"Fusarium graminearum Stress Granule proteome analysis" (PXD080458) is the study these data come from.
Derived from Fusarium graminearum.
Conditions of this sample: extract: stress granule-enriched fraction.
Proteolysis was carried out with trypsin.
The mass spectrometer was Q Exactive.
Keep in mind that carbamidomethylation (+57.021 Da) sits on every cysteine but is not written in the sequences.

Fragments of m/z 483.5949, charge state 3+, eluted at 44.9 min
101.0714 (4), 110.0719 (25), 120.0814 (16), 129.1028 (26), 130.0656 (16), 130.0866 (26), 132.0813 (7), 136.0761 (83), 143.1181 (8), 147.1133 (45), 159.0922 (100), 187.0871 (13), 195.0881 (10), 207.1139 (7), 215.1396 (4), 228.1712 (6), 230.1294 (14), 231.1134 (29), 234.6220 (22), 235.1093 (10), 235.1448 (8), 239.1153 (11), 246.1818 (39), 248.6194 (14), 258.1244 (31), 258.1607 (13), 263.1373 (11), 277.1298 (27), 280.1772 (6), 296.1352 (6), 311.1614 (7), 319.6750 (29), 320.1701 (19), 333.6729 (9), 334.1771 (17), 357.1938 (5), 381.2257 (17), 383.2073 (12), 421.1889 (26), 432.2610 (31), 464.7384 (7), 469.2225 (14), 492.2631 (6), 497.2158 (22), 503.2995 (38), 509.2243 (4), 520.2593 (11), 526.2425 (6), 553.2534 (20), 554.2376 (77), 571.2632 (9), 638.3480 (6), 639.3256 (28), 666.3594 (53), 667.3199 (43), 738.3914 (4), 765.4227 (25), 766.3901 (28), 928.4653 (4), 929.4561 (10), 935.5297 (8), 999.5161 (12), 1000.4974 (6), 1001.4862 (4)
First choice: QFTHGIVYAWVK
Assignment confidence: almost certain
Alternatives: nothing close
PTMs: none
Formula: C71H101N17O16
Precursor error: +1.1 ppm
Matched intensity: 78%
Backbone bonds with an ion: 8 of 11
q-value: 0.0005
Protein match: V-type proton ATPase subunit (FUG_LOCUS562326, A0A2H3H1T1)
Location: 322-333
Precursor neutral mass: 1447.763 Da
Residues whose order the peaks leave open: Q1-H4
Peak labels: 159.0922 (immonium W), 136.0761 (immonium Y), 554.2376 (b5-17), 666.3594 (y5), 147.1133 (y1), 667.3199 (b6-17), 246.1818 (y2), 503.2995 (y4), 258.1244 (b2-18), 432.2610 (y3), 766.3901 (b7-17), 277.1298 (b5-18^2), 129.1028 (y1-18), 130.0866 (y1-17), 421.1889 (int(YAW)), 765.4227 (y6), 110.0719 (immonium H), 497.2158 (b4-17), 553.2534 (b5-18), 334.1771 (int(VYA)), 120.0814 (immonium F), 248.6194 (b4-18^2), 383.2073 (b7-18^2), 999.5161 (b9-18), 263.1373 (int(VY)), 520.2593 (int(VYAW)), 239.1153 (int(TH)), 235.1093 (int(YA)), 195.0881 (int(HG)), 929.4561 (b8-17), 333.6729 (b6-18^2), 571.2632 (b5), 235.1448 (int(VY-28)), 935.5297 (y8), 464.7384 (b8-18^2), 207.1139 (int(YA-28)), 228.1712 (y2-18), 1000.4974 (b9-17), 296.1352 (int(THG)), 357.1938 (int(AWV)), 928.4653 (b8-18), 101.0714 (a1)